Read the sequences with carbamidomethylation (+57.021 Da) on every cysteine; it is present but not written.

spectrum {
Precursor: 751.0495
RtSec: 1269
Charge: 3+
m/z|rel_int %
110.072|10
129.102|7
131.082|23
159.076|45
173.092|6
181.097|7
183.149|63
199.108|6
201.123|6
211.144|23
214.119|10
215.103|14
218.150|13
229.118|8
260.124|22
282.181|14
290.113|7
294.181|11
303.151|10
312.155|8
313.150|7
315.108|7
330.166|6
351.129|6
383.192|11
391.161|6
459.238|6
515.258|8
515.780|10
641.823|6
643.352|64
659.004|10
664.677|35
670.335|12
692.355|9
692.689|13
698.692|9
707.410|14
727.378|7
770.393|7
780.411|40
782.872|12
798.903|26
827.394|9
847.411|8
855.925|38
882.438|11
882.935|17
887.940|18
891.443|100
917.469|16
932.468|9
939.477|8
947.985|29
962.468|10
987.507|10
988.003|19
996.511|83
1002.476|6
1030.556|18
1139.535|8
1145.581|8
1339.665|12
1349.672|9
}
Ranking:
#1 SATPIANGSLGHDIHHPRGDAK (99%)
Theoretical neutral mass: 2250.1254 Da | Bonds covered: 15 of 21 | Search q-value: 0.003 | Neutral mass: 2250.127 Da | Specificity: one end was not made by the enzyme | Stretches of unproven order: S1-A2, S9-L10, P17-D20, A21-K22
Assigned peaks:
imm H: 110.072
y1-H2O: 129.102
a2: 131.082
b2: 159.076
int. AT: 173.092
int. TP-H2O: 181.097
int. PI-CO: 183.149
int. TP: 199.108
y2-NH3: 201.123
int. PI: 211.144
y2: 218.150
int. DI: 229.118
b3: 260.124
int. PIA: 282.181
y8^2+: 459.238
y9^2+: 515.780
y11^2+: 641.823
y6: 643.352
y19^3+: 664.677
y12^2+: 670.335
y14^2+: 770.393
y7: 780.411
y15^2+: 798.903
y16-NH3^2+: 847.411
y16^2+: 855.925
y17-H2O^2+: 882.438
y17-NH3^2+: 882.935
y17^2+: 891.443
y8: 917.469
y18-NH3^2+: 939.477
y18^2+: 947.985
y19-H2O^2+: 987.507
y19-NH3^2+: 988.003
y19^2+: 996.511
y9: 1030.556
y10: 1145.581
y12: 1339.665

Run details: Proteolysis: trypsin. Fragmentation mode: HCD.